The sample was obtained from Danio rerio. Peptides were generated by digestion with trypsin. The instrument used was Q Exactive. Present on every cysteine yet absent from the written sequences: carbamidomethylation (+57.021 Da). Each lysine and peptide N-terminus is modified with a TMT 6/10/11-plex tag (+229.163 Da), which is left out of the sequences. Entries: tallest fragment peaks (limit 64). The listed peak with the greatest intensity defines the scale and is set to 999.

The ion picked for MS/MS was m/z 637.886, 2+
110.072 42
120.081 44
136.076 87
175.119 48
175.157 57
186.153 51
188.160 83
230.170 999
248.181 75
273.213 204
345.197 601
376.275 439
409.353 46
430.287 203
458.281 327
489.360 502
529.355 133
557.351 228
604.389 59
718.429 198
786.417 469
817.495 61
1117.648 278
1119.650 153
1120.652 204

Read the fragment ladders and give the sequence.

The precursor is at m/z 637.886, its charge is 2+, and its neutral mass is 1273.757 Da.

Reading the y ions from the C-terminus, with water plus a proton (19.018) as the start:
y1 376.275: +357.257 = K(+229.16)
y2 489.360: +113.085 = L/I
y3 604.389: +115.029 = D
y4 718.429: +114.040 = N
y5 817.495: +99.066 = V
Intact peptide (MH+) less the final y ion: 457.27 = a gap that fits D + L/I, or E + V, or M + P, after taking off the terminal +229.16 (order open)

b series, read from the N-terminus, starting from a proton (1.007):
b1 345.197: +344.190 = D with the terminal +229.16
b2 458.281: +113.084 = L/I
b3 557.351: +99.070 = V
b5 786.417: +229.066 = a gap that fits D + N (order open)
Taking water and the last b ion from MH+ leaves 470.34 = a gap that fits K(+229.16) + L/I (order open)

Peptide matched to the spectrum: DLVNDLK, computed mass 1273.765 Da. Note that the steps do not separate L from I.

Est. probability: 99%
Ion assignments: 376.28: y1 +K; 489.36: y2 +L; 604.39: y3 +D; 718.43: y4 +N; 817.50: y5 +V; 345.20: b1 +D; 458.28: b2 +L; 557.35: b3 +V; 786.42: b5 +ND; 430.29: a2; 529.36: a3; 230.17: whole tag